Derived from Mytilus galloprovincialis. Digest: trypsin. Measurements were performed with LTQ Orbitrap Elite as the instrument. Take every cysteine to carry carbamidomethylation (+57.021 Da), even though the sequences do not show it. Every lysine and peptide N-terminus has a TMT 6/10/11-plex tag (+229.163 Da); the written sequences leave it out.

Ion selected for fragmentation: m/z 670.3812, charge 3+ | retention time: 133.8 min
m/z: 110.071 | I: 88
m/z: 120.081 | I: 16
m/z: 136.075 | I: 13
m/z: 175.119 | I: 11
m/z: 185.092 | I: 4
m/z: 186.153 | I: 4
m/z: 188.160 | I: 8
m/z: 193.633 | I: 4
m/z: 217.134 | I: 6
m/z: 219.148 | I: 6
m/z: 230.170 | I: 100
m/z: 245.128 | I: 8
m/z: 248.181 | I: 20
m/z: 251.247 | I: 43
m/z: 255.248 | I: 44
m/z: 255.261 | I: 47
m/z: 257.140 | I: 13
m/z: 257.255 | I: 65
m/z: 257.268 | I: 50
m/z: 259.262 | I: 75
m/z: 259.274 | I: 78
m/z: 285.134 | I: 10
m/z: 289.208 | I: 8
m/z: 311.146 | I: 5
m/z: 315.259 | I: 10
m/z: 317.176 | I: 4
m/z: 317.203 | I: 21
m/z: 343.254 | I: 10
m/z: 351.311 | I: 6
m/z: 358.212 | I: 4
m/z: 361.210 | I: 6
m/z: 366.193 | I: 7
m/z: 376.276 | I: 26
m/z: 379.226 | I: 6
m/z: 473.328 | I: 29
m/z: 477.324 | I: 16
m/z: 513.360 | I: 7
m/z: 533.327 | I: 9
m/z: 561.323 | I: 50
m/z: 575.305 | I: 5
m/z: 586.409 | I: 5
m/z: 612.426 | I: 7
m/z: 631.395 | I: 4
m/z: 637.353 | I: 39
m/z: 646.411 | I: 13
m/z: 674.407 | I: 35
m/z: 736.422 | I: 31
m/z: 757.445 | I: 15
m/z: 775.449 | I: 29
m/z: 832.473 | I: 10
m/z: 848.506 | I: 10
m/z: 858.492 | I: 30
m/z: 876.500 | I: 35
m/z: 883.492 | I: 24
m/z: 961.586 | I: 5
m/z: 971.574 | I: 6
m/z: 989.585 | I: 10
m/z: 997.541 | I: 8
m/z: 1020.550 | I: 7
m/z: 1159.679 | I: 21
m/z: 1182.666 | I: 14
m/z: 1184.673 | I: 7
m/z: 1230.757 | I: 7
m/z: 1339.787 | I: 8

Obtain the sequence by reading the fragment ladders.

Taking the precursor at m/z 670.3812 with its charge of 3+, we get a neutral mass of 2008.122 Da.

The y series goes from the C-terminus, and its starting value is water plus a proton (19.018):
y1 376.276: +357.258 = K(+229.16)
y2 477.324: +101.048 = T
y3 637.353: +160.029 = C(+57.02)
y4 736.422: +99.069 = V
y5 883.492: +147.070 = F
y6 1020.550: +137.058 = H
Remaining mass between the last y ion and MH+: 988.58 = an unresolved gap

b series read N-terminus first; origin at a proton (1.007):
b1 317.203: +316.196 = S with the terminal +229.16
b3 561.323: +244.120 = maybe F + P, or L/I + M; order not shown
b4 674.407: +113.084 = L/I
b5 775.449: +101.042 = T
b6 876.500: +101.051 = T
b7 989.585: +113.085 = L/I

From these steps alone: S{244.120}LTTLHFVCTK. L = Leu or Ile.

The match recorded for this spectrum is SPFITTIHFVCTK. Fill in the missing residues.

PF accounts for the 244.120 gap (calc. 244.121).
Total: 2008.122 Da calculated, 2008.122 Da from the precursor.

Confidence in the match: 99%
Assigned peaks:
  376.276 y1
  477.324 y2
  637.353 y3
  736.422 y4
  883.492 y5
  1020.550 y6
  317.203 b1
  561.323 b3
  674.407 b4
  775.449 b5
  876.500 b6
  989.585 b7
  757.445 b5-H2O
  858.492 b6-H2O
  971.574 b7-H2O
  289.208 a1
  533.327 a3
  646.411 a4
  848.506 a6
  961.586 a7
  358.212 int PFI
  110.071 immonium H
  120.081 immonium F
  230.170 whole tag